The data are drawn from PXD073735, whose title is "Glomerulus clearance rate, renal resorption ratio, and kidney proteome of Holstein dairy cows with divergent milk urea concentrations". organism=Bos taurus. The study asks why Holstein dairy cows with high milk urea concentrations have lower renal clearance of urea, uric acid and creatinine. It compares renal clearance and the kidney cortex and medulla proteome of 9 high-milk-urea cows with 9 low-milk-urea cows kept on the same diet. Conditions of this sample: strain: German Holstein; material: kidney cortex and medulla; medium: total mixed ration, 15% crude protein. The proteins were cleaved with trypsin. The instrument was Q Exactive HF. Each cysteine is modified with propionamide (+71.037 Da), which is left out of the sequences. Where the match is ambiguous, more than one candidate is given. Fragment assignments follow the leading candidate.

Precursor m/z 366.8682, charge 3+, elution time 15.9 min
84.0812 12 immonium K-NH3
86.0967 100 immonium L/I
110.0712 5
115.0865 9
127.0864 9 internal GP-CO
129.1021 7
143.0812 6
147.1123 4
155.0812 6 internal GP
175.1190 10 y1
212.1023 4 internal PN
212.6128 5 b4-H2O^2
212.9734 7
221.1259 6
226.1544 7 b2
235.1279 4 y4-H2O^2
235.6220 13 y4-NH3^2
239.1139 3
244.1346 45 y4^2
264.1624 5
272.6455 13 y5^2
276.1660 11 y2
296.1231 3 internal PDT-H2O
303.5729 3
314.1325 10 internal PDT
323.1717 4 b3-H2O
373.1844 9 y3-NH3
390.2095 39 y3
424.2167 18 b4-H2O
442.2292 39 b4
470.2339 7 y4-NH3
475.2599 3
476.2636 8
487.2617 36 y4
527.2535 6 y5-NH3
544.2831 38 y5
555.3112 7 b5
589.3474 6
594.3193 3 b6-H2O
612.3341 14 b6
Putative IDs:
- KPDTLGPNTR [0.99]
Formula: C46H79N15O16
Calculated monoisotopic mass: 1097.5829 Da
Cleavages seen: 7 of 9
Order taken from the database: K1-P2, D3-T4